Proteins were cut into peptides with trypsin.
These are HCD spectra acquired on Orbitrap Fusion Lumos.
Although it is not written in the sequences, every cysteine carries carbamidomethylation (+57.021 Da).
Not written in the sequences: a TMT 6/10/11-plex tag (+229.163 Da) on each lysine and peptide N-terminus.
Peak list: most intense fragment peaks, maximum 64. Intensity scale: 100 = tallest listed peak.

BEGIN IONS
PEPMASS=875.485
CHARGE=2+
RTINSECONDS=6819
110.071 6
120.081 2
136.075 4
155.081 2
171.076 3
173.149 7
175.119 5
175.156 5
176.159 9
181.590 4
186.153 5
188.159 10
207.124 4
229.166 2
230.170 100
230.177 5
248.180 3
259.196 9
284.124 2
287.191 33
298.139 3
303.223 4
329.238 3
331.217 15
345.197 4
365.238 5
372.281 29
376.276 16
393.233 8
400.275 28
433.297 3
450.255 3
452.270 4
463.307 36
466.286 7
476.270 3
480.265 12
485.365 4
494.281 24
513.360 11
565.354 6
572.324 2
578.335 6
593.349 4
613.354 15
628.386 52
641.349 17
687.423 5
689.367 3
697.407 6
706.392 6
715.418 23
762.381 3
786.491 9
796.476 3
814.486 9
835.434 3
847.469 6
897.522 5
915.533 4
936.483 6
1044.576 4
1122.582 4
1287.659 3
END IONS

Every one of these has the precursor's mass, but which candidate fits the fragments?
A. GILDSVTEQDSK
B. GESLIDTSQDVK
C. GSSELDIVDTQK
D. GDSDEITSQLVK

Option A.

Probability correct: 99%
Fragment annotation: tag ion 230.170, a1 259.196, b1 287.191, a2 372.281, y1 376.276, b2 400.275, y2 463.307, a3 485.365, b3 513.360, y3 578.335, b4 628.386, a5 687.423, y4-NH3 689.367, b5-H2O 697.407, y4 706.392, b5 715.418, a6 786.491, b6-H2O 796.476, b6 814.486, y5 835.434, b7-H2O 897.522, b7 915.533, y6 936.483, b8 1044.576, y8 1122.582, b10 1287.659